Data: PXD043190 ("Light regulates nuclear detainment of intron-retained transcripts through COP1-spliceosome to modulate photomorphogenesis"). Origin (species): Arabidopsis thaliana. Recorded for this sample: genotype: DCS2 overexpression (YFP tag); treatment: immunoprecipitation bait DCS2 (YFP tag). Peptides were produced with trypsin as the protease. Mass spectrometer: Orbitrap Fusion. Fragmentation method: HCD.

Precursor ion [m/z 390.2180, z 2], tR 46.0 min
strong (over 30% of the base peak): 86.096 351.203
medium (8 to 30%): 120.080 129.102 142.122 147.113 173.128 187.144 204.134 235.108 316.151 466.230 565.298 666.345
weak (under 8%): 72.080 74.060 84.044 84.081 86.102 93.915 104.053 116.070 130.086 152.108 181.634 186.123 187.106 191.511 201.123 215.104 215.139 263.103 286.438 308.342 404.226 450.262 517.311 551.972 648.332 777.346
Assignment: ITVDFGK
ID confidence: 99%
Calculated monoisotopic mass: 778.4225 Da; Explained intensity: 88%; Cleavages seen: 6 of 6; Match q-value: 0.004; Observed mass: 778.421 Da; Termini: one end was not made by the enzyme
Ions assigned:
- 86.096: imm. L/I
- 351.203: y_3
- 204.134: y_2
- 466.230: y_4
- 666.345: y_6
- 187.144: a_2
- 316.151: int. TVD
- 565.298: y_5
- 129.102: y_1-H2O
- 147.113: y_1
- 120.080: imm. F
- 173.128: int. TV-CO
- 235.108: int. DF-CO
- 84.081: imm. K-NH3
- 72.080: imm. V
- 201.123: int. TV
- 130.086: y_1-NH3
- 186.123: y_2-H2O
- 215.139: b_2
- 648.332: y_6-H2O
- 74.060: imm. T
- 263.103: int. DF
- 187.106: y_2-NH3
- 215.104: int. VD